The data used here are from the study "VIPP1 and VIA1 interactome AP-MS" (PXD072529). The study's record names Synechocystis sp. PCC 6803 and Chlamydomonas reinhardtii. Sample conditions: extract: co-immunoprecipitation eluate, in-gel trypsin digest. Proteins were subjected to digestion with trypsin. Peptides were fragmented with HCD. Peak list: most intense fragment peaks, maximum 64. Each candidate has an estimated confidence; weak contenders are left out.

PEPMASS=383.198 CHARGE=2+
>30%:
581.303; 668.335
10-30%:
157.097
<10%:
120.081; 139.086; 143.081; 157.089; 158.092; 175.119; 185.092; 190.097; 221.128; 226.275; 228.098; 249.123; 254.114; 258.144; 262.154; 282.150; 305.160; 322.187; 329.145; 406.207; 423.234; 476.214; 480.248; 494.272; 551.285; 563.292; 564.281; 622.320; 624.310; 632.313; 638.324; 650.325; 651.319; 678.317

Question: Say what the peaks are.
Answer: 175.119: y1+ | 322.187: y2+ | 423.234: y3+ | 494.272: y4+ | 581.303: y5+ | 668.335: y6+ | 185.092: b2+ | 158.092: y1-NH3+ | 305.160: y2-NH3+ | 406.207: y3-NH3+ | 563.292: y5-H2O+ | 564.281: y5-NH3+ | 282.150: y5-H2O++ | 650.325: y6-H2O+ | 254.114: b3-H2O+ | 157.097: a2+ | 221.128: internal-TF-CO | 249.123: internal-TF | 120.081: immonium F

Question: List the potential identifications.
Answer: PSSATFR [99%]

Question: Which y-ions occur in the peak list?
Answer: y1, y2, y3, y4, y5 and y6.